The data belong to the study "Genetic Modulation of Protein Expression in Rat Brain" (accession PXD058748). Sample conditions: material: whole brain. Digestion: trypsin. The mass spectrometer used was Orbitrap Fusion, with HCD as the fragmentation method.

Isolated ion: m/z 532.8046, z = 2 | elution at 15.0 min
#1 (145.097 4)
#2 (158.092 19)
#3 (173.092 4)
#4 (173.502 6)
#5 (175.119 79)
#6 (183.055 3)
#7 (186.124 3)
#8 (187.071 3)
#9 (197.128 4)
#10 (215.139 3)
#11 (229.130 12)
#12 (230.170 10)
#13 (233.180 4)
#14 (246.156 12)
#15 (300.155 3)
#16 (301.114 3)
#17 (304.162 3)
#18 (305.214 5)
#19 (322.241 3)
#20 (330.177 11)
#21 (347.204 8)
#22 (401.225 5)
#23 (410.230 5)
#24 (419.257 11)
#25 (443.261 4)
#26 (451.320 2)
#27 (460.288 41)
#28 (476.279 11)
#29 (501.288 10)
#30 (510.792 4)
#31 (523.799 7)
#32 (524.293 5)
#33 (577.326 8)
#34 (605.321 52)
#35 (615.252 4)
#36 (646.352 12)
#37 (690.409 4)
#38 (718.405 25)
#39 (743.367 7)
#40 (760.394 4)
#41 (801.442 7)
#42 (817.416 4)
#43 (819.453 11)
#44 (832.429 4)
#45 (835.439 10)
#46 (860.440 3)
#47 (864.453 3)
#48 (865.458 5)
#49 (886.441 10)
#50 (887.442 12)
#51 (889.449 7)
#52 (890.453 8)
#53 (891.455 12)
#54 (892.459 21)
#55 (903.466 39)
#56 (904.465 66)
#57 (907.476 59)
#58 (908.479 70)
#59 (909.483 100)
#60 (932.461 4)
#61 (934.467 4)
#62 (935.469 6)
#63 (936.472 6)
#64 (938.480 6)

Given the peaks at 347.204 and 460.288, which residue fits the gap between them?
That is a gap of 113.084, so it matches leucine or isoleucine (L/I) (residue mass 113.084).

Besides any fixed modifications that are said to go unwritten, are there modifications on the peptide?
The answer is yes: a TMTpro tag on the N-terminus.

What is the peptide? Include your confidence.
[TMTpro]-NGELTAR - almost certain

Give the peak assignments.
175.119	y1
605.321	b3
460.288	y4
718.405	b4
158.092	y1-NH3
246.156	y2
229.130	y2-NH3
646.352	y6
819.453	b5
476.279	b2
330.177	y3-NH3
419.257	b1
577.326	a3
347.204	y3
801.442	b5-H2O
523.799	precursor-H2O 2+
305.214	whole tag
524.293	precursor-NH3 2+
690.409	a4
443.261	y4-NH3
300.155	int(GEL)

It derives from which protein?
G-protein-signaling modulator 1 (Gpsm1, Q9R080), residues 363 to 369; the same sequence is also encoded elsewhere (other genes: 1).